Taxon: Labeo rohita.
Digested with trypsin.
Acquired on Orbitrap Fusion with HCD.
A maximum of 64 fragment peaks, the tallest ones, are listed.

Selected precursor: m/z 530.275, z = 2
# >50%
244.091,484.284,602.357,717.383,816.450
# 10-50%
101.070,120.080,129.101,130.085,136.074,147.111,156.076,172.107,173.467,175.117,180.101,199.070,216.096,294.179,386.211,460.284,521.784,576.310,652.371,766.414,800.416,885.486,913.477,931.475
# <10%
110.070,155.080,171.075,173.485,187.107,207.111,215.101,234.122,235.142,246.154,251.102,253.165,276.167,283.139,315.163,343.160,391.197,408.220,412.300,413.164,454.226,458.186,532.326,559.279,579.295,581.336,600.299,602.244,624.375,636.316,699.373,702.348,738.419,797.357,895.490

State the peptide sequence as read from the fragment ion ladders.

The neutral mass calculated from the precursor m/z 530.275 and charge 2+ is 1058.535 Da.

y series, reading in from the C-terminus, initial value water plus a proton (19.018):
y1 175.117: +156.099 = R
y2 246.154: +71.037 = A
y4 460.284: +214.130 = possibly L/I + T (order not shown)
y6 602.357: +142.073 = possibly A + A
y7 717.383: +115.026 = D
y8 816.450: +99.067 = V
y9 931.475: +115.025 = D
Mass difference, last y ion to MH+: 128.07 = A with the terminal +57.02

Stepping through the b ions from the N-terminus, beginning from a proton (1.007):
b2 244.091: +243.084 = possibly D + Q, or E + N, or G + W (order not shown)
b3 343.160: +99.069 = V
b4 458.186: +115.026 = D

These steps get as far as [Carbamidomethyl]-ADVD[142.073 Da][214.130 Da]AR, leaving the gaps open.

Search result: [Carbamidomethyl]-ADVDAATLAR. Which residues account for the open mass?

Gap 142.073 -> AA (142.074)
Gap 214.130 -> TL (214.132)
Calculated mass 1058.536 Da; observed 1058.535 Da.

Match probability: 0.85
Identified fragments: 175.117 = y1, 246.154 = y2, 460.284 = y4, 602.357 = y6, 717.383 = y7, 816.450 = y8, 931.475 = y9, 244.091 = b2, 343.160 = b3, 458.186 = b4, 699.373 = y7-H2O, 101.070 = a1, 216.096 = a2, 315.163 = a3, 187.107 = int(DV-CO), 215.101 = int(DV)